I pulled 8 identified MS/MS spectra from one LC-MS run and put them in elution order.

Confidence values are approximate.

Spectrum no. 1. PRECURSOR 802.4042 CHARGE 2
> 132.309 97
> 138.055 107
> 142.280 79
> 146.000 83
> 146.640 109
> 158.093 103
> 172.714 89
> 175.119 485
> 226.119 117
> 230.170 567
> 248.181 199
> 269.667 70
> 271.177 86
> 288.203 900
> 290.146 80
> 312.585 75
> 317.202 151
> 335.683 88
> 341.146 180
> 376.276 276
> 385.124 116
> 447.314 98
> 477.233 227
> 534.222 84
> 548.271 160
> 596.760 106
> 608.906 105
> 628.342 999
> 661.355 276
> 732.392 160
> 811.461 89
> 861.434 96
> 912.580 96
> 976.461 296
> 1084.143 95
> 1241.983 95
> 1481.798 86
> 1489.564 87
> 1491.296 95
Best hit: (tmt)-SC(cam)ALAEDPQDLR (very high, 99%)
Assignments:
m/z 158.093: y1-NH3
m/z 175.119: y1
m/z 226.119: PQ internal
m/z 230.170: cleaved tag
m/z 271.177: y2-NH3
m/z 288.203: y2
m/z 317.202: b1
m/z 341.146: DPQ internal
m/z 477.233: b2
m/z 548.271: b3
m/z 628.342: y5
m/z 661.355: b4
m/z 732.392: b5
m/z 861.434: b6
m/z 976.461: b7

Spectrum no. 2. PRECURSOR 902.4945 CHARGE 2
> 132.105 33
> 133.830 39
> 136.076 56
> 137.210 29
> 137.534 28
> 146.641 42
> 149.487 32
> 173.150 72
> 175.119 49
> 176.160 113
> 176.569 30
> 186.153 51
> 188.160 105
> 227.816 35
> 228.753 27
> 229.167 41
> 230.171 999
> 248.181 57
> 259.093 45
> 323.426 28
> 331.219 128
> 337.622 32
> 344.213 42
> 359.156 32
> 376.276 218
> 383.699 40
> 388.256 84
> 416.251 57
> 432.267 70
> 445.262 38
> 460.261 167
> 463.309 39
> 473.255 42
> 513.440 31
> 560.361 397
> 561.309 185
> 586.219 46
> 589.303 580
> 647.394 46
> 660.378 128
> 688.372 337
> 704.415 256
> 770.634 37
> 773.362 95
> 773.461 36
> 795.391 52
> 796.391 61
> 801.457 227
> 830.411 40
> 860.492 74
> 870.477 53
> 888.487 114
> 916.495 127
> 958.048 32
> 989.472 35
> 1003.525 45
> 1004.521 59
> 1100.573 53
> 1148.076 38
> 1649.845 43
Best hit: (tmt)-TEEVLSPDGSPSK(tmt) (very high, 99%)
Assignments:
m/z 230.171: cleaved tag
m/z 259.093: EE internal
m/z 331.219: b1
m/z 376.276: y1
m/z 432.267: a2
m/z 460.261: b2
m/z 463.309: y2
m/z 560.361: y3
m/z 561.309: a3
m/z 589.303: b3
m/z 647.394: y4
m/z 660.378: a4
m/z 688.372: b4
m/z 704.415: y5
m/z 773.461: a5
m/z 801.457: b5
m/z 860.492: a6
m/z 870.477: b6-H2O
m/z 888.487: b6
m/z 916.495: y7
m/z 1003.525: y8
m/z 1100.573: b8

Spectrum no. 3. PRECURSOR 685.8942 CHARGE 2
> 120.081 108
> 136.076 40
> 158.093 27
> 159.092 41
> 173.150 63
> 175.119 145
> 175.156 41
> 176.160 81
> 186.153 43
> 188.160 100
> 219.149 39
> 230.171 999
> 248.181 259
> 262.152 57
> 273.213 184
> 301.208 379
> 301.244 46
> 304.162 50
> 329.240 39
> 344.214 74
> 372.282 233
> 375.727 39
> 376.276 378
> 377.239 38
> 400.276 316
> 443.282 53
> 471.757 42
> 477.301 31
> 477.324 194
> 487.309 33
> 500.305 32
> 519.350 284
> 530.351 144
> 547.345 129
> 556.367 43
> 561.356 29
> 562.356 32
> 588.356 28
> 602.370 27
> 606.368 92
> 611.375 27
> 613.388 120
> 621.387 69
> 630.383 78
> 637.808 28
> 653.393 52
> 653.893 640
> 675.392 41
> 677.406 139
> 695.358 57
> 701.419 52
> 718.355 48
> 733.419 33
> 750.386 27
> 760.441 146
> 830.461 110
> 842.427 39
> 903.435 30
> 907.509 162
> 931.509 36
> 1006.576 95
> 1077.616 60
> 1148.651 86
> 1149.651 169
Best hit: (tmt)-AVFM(ox)AETK(tmt) (very high, 99%)
Assignments:
m/z 120.081: F immonium
m/z 230.171: cleaved tag
m/z 273.213: a1
m/z 301.208: b1
m/z 372.282: a2
m/z 376.276: y1
m/z 400.276: b2
m/z 477.324: y2
m/z 519.350: a3
m/z 547.345: b3
m/z 588.356: y3-H2O
m/z 606.368: y3
m/z 630.383: b4-CH4SO
m/z 653.893: precursor-CH4SO^2+
m/z 677.406: y4
m/z 701.419: b5-CH4SO
m/z 760.441: y5-CH4SO
m/z 830.461: b6-CH4SO
m/z 907.509: y6-CH4SO
m/z 931.509: b7-CH4SO
m/z 1006.576: y7-CH4SO

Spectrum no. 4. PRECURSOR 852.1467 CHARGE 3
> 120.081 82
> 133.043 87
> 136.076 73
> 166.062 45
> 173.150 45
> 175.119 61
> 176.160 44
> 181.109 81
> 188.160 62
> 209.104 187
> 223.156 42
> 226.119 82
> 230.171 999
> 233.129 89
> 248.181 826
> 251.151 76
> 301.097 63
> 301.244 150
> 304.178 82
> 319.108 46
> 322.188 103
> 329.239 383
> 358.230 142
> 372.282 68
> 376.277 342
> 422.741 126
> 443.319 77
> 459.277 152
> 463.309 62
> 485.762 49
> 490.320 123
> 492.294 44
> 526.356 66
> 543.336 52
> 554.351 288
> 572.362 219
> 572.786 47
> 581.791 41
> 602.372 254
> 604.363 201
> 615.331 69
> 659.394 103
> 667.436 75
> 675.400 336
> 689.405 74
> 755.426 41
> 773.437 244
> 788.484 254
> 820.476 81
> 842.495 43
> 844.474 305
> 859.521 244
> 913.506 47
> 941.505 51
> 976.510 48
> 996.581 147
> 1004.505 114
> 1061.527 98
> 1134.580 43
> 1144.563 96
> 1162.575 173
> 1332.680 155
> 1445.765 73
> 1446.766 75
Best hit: (tmt)-QTISNAC(cam)GTIGLIHAIANNK(tmt) (very high, 99%)
Assignments:
m/z 133.043: C(cam) immonium
m/z 181.109: HA-CO internal
m/z 209.104: HA internal
m/z 223.156: IH-CO internal
m/z 230.171: cleaved tag
m/z 251.151: IH internal
m/z 301.097: C(cam)GT-H2O internal
m/z 319.108: C(cam)GT internal
m/z 322.188: IHA internal
m/z 358.230: b1
m/z 376.277: y1
m/z 459.277: b2
m/z 490.320: y2
m/z 554.351: b3-H2O
m/z 572.362: b3
m/z 604.363: y3
m/z 659.394: b4
m/z 675.400: y4
m/z 755.426: b5-H2O
m/z 773.437: b5
m/z 788.484: y5
m/z 842.495: y6-NH3
m/z 844.474: b6
m/z 859.521: y6
m/z 976.510: a7
m/z 996.581: y7
m/z 1004.505: b7
m/z 1061.527: b8
m/z 1134.580: a9
m/z 1144.563: b9-H2O
m/z 1162.575: b9
m/z 1332.680: b11
m/z 1445.765: b12
m/z 1446.766: b12 isotope

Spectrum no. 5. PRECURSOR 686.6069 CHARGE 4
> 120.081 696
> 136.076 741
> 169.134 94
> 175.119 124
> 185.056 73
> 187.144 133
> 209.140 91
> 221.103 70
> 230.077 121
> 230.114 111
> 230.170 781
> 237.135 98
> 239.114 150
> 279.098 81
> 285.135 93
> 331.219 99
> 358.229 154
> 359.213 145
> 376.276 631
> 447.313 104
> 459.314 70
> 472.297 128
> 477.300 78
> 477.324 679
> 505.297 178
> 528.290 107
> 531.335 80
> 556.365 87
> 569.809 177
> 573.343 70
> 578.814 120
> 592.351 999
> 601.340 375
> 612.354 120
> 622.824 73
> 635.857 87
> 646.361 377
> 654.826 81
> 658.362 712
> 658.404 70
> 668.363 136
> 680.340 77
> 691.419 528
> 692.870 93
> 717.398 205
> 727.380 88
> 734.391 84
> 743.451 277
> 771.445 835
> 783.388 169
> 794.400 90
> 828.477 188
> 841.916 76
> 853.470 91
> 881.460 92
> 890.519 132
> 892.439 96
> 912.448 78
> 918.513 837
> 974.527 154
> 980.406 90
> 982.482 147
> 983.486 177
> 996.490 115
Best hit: (tmt)-ELEGLFHTIDSDNTNHVDTK(tmt) (very high, 99%)
Assignments:
m/z 120.081: F immonium
m/z 209.140: HV-CO internal
m/z 221.103: HT-H2O internal
m/z 230.077: DN internal
m/z 230.170: cleaved tag
m/z 237.135: HV internal
m/z 239.114: HT internal
m/z 285.135: FH internal
m/z 331.219: a1
m/z 359.213: b1
m/z 376.276: y1
m/z 459.314: y2-H2O
m/z 472.297: b2
m/z 477.324: y2
m/z 528.290: b7^2+
m/z 569.809: b8-H2O^2+
m/z 573.343: a3
m/z 578.814: b8^2+
m/z 592.351: y3
m/z 601.340: b3
m/z 658.362: b4
m/z 680.340: y10^2+
m/z 691.419: y4
m/z 692.870: b10^2+
m/z 727.380: b11-H2O^2+
m/z 743.451: a5
m/z 771.445: b5
m/z 794.400: y12^2+
m/z 828.477: y5
m/z 841.916: b13-H2O^2+
m/z 890.519: a6
m/z 892.439: b14-H2O^2+
m/z 918.513: b6

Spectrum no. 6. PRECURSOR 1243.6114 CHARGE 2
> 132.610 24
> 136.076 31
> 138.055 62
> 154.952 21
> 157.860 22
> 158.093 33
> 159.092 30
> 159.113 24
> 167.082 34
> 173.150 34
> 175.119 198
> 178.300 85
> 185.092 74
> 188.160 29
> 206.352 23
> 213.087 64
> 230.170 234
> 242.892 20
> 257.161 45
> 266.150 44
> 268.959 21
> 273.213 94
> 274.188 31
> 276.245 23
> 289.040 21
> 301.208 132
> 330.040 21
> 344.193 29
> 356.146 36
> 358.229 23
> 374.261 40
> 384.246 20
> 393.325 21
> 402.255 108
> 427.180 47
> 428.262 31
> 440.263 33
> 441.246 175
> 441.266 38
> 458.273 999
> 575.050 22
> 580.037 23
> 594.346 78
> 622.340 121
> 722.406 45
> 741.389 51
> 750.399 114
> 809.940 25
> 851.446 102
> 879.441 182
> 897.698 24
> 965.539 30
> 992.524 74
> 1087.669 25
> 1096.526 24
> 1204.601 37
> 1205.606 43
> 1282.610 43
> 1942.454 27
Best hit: (tmt)-ATGYQELPDWPEEAPDPSVR (very high, 99%)
Assignments:
m/z 136.076: Y immonium
m/z 158.093: y1-NH3
m/z 159.092: W immonium
m/z 167.082: PS-H2O internal
m/z 175.119: y1
m/z 185.092: PS internal
m/z 213.087: PD internal
m/z 230.170: cleaved tag
m/z 257.161: y2-NH3
m/z 273.213: a1
m/z 274.188: y2
m/z 301.208: b1
m/z 344.193: y3-NH3
m/z 356.146: PEE internal
m/z 374.261: a2
m/z 384.246: b2-H2O
m/z 402.255: b2
m/z 427.180: PEEA internal
m/z 440.263: y4-H2O
m/z 441.246: y4-NH3
m/z 441.266: b3-H2O
m/z 458.273: y4
m/z 594.346: a4
m/z 622.340: b4
m/z 722.406: a5
m/z 741.389: y7
m/z 750.399: b5
m/z 851.446: a6
m/z 879.441: b6
m/z 992.524: b7
m/z 1096.526: y10
m/z 1204.601: b9
m/z 1205.606: b9 isotope
m/z 1282.610: y11

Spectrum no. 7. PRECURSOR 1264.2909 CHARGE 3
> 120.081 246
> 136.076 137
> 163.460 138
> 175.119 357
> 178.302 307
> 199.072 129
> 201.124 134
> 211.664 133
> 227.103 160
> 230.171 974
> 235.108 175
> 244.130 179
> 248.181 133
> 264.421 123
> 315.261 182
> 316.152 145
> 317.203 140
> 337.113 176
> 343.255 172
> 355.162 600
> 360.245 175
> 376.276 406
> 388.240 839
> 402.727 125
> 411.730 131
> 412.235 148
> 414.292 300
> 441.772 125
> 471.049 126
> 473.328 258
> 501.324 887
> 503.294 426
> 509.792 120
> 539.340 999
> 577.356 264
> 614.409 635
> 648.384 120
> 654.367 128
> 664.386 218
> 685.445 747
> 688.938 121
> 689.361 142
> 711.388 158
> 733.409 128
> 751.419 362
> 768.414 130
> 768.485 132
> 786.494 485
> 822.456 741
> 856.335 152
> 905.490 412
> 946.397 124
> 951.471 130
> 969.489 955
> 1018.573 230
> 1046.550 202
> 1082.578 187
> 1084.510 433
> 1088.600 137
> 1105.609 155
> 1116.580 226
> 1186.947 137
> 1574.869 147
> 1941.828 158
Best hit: (tmt)-LAYSSAM(ox)LSSAESSLDFSQSSSLLNGGSGGDYK(tmt) (high, 90%)
Assignments:
m/z 120.081: F immonium
m/z 136.076: Y immonium
m/z 230.171: cleaved tag
m/z 315.261: a1
m/z 316.152: SLD internal
m/z 343.255: b1
m/z 376.276: y1
m/z 414.292: b2
m/z 539.340: y2
m/z 577.356: b3
m/z 654.367: y3
m/z 664.386: b4
m/z 711.388: y4
m/z 733.409: b5-H2O
m/z 751.419: b5
m/z 768.414: y5
m/z 822.456: b6
m/z 905.490: b7-CH4SO
m/z 969.489: b7
m/z 1018.573: b8-CH4SO
m/z 1082.578: b8
m/z 1105.609: b9-CH4SO

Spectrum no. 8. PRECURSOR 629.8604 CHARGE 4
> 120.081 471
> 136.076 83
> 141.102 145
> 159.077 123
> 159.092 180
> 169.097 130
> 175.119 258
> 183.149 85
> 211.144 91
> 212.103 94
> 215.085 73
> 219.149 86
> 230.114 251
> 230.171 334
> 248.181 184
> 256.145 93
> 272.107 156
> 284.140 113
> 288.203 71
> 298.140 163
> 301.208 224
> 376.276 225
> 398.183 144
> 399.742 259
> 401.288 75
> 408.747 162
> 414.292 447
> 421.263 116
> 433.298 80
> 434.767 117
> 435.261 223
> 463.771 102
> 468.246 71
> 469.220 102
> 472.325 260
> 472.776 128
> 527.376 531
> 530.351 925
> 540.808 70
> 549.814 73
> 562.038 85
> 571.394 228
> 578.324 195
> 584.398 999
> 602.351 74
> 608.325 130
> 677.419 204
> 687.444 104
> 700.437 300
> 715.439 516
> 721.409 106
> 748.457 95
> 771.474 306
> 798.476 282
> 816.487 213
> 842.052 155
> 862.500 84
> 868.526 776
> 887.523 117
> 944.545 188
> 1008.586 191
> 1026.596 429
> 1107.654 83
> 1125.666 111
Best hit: (tmt)-ALIGMTAGATGAFVGTPAEVALIR (very high, 99%)
Assignments:
m/z 120.081: F immonium
m/z 141.102: PA-CO internal
m/z 159.077: TG internal
m/z 169.097: PA internal
m/z 175.119: y1
m/z 212.103: TAG-H2O internal
m/z 230.114: TAG internal
m/z 230.171: cleaved tag
m/z 288.203: y2
m/z 298.140: PAE internal
m/z 301.208: b1
m/z 401.288: y3
m/z 414.292: b2
m/z 434.767: y8^2+
m/z 468.246: PAEVA internal
m/z 472.325: y4
m/z 527.376: b3
m/z 571.394: y5
m/z 584.398: b4
m/z 687.444: a5
m/z 700.437: y6
m/z 715.439: b5
m/z 771.474: y7
m/z 798.476: b6-H2O
m/z 816.487: b6
m/z 868.526: y8
m/z 887.523: b7
m/z 944.545: b8
m/z 1008.586: y10-H2O
m/z 1026.596: y10
m/z 1107.654: y11-H2O
m/z 1125.666: y11

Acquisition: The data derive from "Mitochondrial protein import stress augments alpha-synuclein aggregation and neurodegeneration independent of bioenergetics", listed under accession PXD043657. Sample from Mus musculus. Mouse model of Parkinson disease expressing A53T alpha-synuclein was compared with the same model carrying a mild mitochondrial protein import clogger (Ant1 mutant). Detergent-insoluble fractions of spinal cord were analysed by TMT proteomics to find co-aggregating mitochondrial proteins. Experimental condition: material: spinal cord, Triton X-100 insoluble fraction; extract: 0.5% Triton X-100 insoluble fraction. Protein digestion was performed with trypsin. These spectra were measured on Orbitrap Fusion Lumos.